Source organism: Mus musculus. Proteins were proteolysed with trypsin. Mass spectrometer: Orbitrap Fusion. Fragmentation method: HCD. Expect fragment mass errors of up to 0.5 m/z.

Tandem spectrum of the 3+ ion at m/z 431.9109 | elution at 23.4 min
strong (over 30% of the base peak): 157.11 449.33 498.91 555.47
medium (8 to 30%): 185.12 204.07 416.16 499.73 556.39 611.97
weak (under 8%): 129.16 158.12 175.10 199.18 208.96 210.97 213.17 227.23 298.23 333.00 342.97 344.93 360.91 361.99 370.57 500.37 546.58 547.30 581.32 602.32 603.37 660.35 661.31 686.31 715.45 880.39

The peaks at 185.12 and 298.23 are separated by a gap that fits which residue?
The difference is 113.11, which corresponds to leucine or isoleucine (L/I), residue mass 113.08.

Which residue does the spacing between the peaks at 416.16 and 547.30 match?
The difference is 131.14, which corresponds to methionine (M), residue mass 131.04.

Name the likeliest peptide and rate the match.
ALIVGHRMPGSR, very strong

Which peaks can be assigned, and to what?
* 555.47 = y10 2+
* 498.91 = y9 2+
* 449.33 = y8 2+
* 157.11 = a2 or y1-H2O
* 185.12 = b2
* 416.16 = y4
* 611.97 = y11 2+
* 547.30 = y5
* 370.57 = y10 3+
* 175.10 = y1
* 298.23 = b3
* 199.18 = b4 2+
* 686.31 = y6-NH3

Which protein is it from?
Large ribosomal subunit protein uL14m (Mrpl14, Q9D1I6), residues 84 to 95.

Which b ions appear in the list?
b2, b3 and b4.